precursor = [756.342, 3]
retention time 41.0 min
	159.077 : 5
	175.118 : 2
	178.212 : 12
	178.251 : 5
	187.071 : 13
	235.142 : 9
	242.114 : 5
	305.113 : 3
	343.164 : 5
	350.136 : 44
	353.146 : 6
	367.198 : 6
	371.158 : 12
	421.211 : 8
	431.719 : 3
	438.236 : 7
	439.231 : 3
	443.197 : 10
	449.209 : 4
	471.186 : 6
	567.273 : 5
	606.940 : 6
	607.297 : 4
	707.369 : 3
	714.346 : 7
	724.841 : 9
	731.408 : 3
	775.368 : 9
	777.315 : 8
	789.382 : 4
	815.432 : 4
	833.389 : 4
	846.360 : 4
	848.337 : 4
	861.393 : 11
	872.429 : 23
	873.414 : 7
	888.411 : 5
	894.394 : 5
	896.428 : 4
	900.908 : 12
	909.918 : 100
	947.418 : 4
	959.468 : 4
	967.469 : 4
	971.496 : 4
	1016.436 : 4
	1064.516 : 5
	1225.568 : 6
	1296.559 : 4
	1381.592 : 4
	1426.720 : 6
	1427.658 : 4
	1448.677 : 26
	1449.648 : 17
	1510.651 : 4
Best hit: GEYVPGSEPTADAVGTFEAGYK, carrying a sodium ion in place of a proton (+21.982 Da) at an undetermined site
Chance of being right: 90%
Not ruled out: none in contention
Measured neutral mass: 2266.004 Da
Explained peaks: 159.077 (a2), 187.071 (b2), 242.114 (int PGS), 350.136 (b3), 367.198 (y3), 371.158 (int PGSE), 421.211 (y4-17), 438.236 (y4), 449.209 (b4), 567.273 (y5), 714.346 (y6), 724.841 (y14(2+)), 861.393 (y17(2+)), 872.429 (y8), 900.908 (y18-18(2+)), 909.918 (y18(2+)), 959.468 (y19(2+)), 971.496 (y9), 1296.559 (b13), 1448.677 (y14)

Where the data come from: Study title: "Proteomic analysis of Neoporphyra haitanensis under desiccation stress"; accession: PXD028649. Species sampled: Pyropia haitanensis. The study asks how the intertidal red alga Neoporphyra haitanensis responds at the protein level to desiccation and rehydration cycling. Thalli were air-dried to set relative water contents and then rehydrated. These runs compare fully hydrated thalli with thalli dried to 5% relative water content, using label-free proteomics. The protein sample was treated with trypsin for digestion. Mass spectrometer: Orbitrap Fusion Lumos. Fragmentation method: HCD.